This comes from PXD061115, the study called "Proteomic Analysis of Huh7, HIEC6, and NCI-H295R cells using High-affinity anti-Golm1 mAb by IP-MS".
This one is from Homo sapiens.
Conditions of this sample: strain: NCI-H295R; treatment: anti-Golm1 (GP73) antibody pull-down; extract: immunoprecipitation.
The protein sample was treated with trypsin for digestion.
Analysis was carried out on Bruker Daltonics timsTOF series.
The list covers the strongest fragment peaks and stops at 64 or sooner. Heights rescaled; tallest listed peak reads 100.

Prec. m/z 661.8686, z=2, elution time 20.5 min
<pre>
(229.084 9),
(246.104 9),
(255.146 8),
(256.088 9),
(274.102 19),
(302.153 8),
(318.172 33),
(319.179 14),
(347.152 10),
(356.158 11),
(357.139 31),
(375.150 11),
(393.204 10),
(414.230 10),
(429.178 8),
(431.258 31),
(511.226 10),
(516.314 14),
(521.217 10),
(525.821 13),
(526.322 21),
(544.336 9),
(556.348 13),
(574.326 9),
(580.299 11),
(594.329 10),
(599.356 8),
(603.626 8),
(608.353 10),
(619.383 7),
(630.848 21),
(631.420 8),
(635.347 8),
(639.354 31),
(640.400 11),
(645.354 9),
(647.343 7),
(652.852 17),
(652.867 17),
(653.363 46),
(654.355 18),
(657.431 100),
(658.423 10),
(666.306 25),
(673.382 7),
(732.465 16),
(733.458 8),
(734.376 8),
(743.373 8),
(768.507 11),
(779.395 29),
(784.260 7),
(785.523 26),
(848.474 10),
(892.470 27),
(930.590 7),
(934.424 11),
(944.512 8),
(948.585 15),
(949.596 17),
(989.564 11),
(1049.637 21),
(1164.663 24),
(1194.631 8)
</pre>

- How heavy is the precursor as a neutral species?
  Taking the proton mass 1.00728 off the m/z and then multiplying by 2 gives 1321.723 Da.

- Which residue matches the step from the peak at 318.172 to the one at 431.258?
  Gap of 113.086 observed, consistent with residue mass 113.084 for leucine or isoleucine (L/I).

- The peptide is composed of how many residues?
  It has 11 residues.

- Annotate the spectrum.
  318.172 y3 +NGK
431.258 y4 +L
544.336 y5 +I
657.431 y6 +L
785.523 y7 +K
948.585 y8 +Y
1049.637 y9 +T
1164.663 y10 +D
274.102 b2 +[+57.0215]-TD
375.150 b3 +T
666.306 b5 +YK
779.395 b6 +L
892.470 b7 +I
414.230 y4-17
640.400 y6-17
768.507 y7-17
516.314 y9-18^2+
574.326 y10-17^2+
357.139 b3-18
580.299 b10-17^2+
246.104 a2
347.152 a3
652.867 precursor-18^2+
653.363 precursor-17^2+
949.596 y8 13C

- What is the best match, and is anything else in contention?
  1. [+57.0215]-TDTYKLILNGK [0.90]

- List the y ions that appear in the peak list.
  y3, y4, y5, y6, y7, y8, y9 and y10.

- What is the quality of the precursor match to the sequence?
  The expected m/z is 661.8694, making the error -1.1 ppm.